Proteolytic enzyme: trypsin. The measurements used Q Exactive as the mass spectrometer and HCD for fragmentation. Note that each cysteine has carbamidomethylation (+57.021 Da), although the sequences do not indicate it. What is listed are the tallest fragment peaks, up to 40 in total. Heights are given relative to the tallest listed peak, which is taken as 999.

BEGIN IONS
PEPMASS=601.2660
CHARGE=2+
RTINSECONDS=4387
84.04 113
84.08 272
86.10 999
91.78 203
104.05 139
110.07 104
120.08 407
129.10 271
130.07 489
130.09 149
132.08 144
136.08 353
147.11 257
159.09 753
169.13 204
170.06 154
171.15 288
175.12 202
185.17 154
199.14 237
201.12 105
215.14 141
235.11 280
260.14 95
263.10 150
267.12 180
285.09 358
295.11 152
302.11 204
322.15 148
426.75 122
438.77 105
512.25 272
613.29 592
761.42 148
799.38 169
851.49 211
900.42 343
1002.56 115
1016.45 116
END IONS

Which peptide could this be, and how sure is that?
WDTWTSSYR (confidence 99%)

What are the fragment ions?
136.08: immonium Y
159.09: immonium W
175.12: y1
302.11: b2
512.25: y4
613.29: y5
799.38: y6
900.42: y7

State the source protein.
Beta-crystallin B1 (Crybb1, Q9WVJ5), residues 122 to 130.